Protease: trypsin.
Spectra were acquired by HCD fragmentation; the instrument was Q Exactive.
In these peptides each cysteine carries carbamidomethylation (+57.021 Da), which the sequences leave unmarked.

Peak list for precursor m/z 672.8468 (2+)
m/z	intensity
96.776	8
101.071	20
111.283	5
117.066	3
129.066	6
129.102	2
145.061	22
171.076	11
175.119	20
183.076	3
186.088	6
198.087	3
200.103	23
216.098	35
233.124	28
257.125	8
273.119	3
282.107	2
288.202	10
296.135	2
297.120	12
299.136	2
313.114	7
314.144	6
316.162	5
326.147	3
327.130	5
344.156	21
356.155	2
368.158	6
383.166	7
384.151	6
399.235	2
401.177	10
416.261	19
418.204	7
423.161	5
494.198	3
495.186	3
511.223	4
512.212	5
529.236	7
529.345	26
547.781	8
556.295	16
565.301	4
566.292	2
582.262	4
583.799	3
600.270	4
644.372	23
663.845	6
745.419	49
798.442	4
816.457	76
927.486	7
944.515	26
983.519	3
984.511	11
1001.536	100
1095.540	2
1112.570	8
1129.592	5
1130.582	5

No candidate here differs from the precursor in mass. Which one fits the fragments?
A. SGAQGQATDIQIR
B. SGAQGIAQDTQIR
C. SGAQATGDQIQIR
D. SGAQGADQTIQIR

Option A: SGAQGQATDIQIR. Looking at matched b and y ions, we get 17 for A, 11 for B, 10 for C and 12 for D.

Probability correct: 99%
Fragment assignments: {"y1": 175.119, "y2": 288.202, "y3": 416.261, "y4": 529.345, "y5": 644.372, "y6": 745.419, "y7": 816.457, "y8": 944.515, "y9": 1001.536, "y10": 1129.592, "y10(2+)": 565.301, "b2": 145.061, "b3": 216.098, "b4": 344.156, "b5": 401.177, "b6": 529.236, "b7": 600.270, "y3-NH3": 399.235, "y7-H2O": 798.442, "y8-NH3": 927.486, "y9-H2O": 983.519, "y9-NH3": 984.511, "y10-NH3": 1112.570, "y10-H2O(2+)": 556.295, "b3-H2O": 198.087, "b4-H2O": 326.147, "b4-NH3": 327.130, "b5-H2O": 383.166, "b5-NH3": 384.151, "b6-H2O": 511.223, "b6-NH3": 512.212, "b7-H2O": 582.262, "a2": 117.066, "a4": 316.162, "p-H2O(2+)": 663.845, "internal GA": 129.066, "internal QG": 186.088, "internal AQ": 200.103, "internal GAQ": 257.125, "internal QGQ": 314.144, "imm(Q)": 101.071}